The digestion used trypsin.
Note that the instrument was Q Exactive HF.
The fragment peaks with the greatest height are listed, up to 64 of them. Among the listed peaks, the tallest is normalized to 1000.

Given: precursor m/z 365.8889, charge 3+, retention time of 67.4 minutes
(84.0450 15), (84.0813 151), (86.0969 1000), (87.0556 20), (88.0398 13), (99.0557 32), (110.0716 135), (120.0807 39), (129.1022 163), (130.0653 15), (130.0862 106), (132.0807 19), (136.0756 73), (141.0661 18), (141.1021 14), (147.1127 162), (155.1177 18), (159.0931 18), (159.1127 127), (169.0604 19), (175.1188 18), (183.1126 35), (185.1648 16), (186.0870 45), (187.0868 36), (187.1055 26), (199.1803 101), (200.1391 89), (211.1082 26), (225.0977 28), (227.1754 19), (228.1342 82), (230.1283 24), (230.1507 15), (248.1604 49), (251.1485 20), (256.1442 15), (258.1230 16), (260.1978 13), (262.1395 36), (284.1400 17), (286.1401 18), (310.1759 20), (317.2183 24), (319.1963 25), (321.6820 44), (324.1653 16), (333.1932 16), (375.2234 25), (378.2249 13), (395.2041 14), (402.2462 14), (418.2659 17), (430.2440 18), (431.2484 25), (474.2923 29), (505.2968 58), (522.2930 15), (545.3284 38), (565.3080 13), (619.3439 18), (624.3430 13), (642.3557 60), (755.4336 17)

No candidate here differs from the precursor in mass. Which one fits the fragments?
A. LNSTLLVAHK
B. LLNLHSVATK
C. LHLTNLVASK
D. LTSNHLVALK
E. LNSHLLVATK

Candidate B, LLNLHSVATK. Ion matches (b and y): 2 for A, 10 for B, 2 for C, 2 for D and 6 for E.

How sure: very high
Peak labels:
L/I immonium	86.0969
y1-H2O+	129.1022
y1+	147.1127
K-NH3 immonium	84.0813
H immonium	110.0716
y1-NH3+	130.0862
a2+	199.1803
int(LN-CO)	200.1391
int(LN)	228.1342
y6+	642.3557
y5+	505.2968
y2+	248.1604
y6++	321.6820
int(HS)	225.0977
y3+	319.1963
N immonium	87.0556
int(LH)	251.1485
b2+	227.1754
y7+	755.4336
y4+	418.2659
int(HSV)	324.1653
y2-H2O+	230.1507
int(HSVA)	395.2041
y7++	378.2249
y6-H2O+	624.3430